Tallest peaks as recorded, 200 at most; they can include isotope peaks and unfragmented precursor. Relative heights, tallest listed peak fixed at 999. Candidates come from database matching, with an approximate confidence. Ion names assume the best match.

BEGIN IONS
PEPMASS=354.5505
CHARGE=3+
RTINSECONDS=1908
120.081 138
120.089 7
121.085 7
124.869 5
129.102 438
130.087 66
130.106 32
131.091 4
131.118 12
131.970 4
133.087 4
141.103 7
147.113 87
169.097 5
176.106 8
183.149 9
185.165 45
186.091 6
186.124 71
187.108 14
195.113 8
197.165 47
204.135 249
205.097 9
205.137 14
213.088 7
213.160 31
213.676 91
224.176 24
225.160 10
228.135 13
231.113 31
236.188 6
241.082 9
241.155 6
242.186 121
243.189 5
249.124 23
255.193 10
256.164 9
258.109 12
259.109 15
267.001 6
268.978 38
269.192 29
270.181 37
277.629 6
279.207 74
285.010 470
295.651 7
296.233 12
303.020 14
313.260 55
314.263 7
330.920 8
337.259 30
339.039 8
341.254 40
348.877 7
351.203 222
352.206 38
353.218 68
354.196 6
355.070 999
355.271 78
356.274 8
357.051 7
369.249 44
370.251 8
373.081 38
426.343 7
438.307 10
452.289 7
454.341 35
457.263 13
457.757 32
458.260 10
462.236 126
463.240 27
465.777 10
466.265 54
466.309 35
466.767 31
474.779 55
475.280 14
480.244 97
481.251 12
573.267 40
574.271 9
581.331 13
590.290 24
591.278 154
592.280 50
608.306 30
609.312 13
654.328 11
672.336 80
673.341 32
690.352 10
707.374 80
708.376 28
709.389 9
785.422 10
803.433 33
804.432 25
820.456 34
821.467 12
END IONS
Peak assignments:
147.113,y1
204.135,y2
351.203,y3
176.106,y3(2+)
480.244,y4
608.306,y5
707.374,y6
820.456,y7
474.779,y8(2+)
242.186,b2
454.341,b4
129.102,y1-18
130.087,y1-17
186.124,y2-18
187.108,y2-17
462.236,y4-18
590.290,y5-18
591.278,y5-17
295.651,y5-18(2+)
690.352,y6-17
803.433,y7-17
465.777,y8-18(2+)
466.265,y8-17(2+)
224.176,b2-18
225.160,b2-17
337.259,b3-18
426.343,a4
348.877,precursor-17(3+)
185.165,internal IV-28
205.097,internal FG
213.160,internal IV
228.135,internal VQ
258.109,internal QE
341.254,internal KIV
120.081,immonium F
121.085,immonium F isotope
130.106,y1-18 isotope
131.091,y1-17 isotope
205.137,y2 isotope
243.189,b2 isotope
352.206,y3 isotope
463.240,y4-18 isotope
466.767,y8-17(2+) isotope
475.280,y8(2+) isotope
481.251,y4 isotope
592.280,y5-17 isotope
609.312,y5 isotope
708.376,y6 isotope
804.432,y7-17 isotope
Likeliest peptide: LKIVQEFGK
Chance of being right: 0.99
Runners-up: none
Mods: none
Molecular formula: C50H84N12O13
Calculated mass: 1060.6281 Da
Error: +1.5 ppm
Bond coverage: 8 of 8
Organism: Homo sapiens
Residues the ladder does not order: none

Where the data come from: Sample: Homo sapiens. For digestion, trypsin was used. Fragmentation was done with HCD.